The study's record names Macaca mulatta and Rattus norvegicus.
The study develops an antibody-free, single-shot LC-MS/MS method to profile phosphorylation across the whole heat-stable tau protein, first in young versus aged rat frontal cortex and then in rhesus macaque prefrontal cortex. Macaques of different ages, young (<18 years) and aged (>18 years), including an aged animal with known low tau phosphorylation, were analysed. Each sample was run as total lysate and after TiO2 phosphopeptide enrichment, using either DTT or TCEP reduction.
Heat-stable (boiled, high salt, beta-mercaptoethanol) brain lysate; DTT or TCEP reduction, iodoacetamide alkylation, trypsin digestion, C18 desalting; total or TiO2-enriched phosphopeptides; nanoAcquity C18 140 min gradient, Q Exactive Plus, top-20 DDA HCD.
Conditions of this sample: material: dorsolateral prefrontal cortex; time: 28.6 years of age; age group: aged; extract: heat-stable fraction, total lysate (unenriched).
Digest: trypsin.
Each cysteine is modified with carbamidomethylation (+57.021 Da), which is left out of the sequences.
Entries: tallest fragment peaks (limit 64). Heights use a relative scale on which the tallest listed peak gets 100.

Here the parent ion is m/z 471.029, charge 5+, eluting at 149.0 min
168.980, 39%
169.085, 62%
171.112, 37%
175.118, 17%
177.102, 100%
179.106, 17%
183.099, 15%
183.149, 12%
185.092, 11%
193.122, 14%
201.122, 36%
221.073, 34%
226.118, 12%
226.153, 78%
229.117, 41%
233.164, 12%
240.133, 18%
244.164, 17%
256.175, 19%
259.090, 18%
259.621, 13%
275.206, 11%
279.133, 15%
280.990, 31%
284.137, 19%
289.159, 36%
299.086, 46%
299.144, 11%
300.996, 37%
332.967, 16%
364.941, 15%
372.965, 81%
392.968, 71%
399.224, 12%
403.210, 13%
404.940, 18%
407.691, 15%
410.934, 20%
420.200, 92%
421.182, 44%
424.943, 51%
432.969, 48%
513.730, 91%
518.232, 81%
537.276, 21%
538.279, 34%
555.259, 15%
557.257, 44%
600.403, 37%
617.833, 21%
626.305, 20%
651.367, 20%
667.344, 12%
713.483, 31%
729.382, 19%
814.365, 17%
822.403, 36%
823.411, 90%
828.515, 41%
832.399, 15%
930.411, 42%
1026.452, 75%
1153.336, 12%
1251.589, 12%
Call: GLPPAHDPWEPKPDWAHMGGR, fairly high
Modified residues: none | Calculated monoisotopic mass: 2350.1066 Da | Intensity explained: 30% | Bond coverage: 9 of 20 | Neutral mass: 2350.109 Da | Residues whose order the peaks leave open: G1-L2, P3-D7, P8-E10, P11-K12, P13-D14, W15-A16
Annotated peaks: 420.200 y4 | 513.730 y9(2+) | 518.232 int PPAHD | 1026.452 y9 | 557.257 y5 | 421.182 int PAHD | 171.112 b2 | 289.159 y3 | 626.305 y11(2+) | 175.118 y1 | 814.365 y7 | 279.133 y5(2+) | 407.691 y7(2+) | 832.399 y14(2+) | 555.259 y14(3+) | 403.210 int PPAH | 1251.589 y11